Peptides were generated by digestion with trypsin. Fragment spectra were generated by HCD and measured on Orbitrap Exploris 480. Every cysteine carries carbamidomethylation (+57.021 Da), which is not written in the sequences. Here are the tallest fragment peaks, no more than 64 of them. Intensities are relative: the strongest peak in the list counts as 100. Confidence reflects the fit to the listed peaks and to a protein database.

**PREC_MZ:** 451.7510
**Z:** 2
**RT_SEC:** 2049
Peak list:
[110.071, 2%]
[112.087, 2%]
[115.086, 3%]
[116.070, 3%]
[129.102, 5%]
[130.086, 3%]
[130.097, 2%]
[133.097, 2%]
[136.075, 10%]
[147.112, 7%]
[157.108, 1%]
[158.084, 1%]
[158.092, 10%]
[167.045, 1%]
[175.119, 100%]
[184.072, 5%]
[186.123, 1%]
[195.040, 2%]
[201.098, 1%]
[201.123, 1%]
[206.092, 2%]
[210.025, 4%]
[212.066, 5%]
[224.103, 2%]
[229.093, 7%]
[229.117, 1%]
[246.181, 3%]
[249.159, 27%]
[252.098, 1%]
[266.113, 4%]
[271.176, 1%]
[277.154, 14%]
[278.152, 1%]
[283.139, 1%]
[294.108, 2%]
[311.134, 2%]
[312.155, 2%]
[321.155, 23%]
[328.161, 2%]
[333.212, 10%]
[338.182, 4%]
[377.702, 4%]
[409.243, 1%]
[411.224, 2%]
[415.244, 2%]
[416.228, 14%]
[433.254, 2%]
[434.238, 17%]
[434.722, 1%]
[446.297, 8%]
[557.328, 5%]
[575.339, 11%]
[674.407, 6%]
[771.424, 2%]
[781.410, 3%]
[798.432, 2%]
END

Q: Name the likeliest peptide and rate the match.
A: NNVEISVK, near certain, 99%

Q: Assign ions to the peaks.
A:
mz,ion
129.102,y1-H2O
130.086,y1-NH3
147.112,y1
201.098,a2
212.066,b2-NH3
229.093,b2
246.181,y2
311.134,b3-NH3
328.161,b3
333.212,y3
446.297,y4
557.328,y5-H2O
575.339,y5
674.407,y6
771.424,y7-NH3

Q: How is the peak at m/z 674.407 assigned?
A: mz=674.407; ion=y6; description=the last 6 residues (VEISVK), charge 1+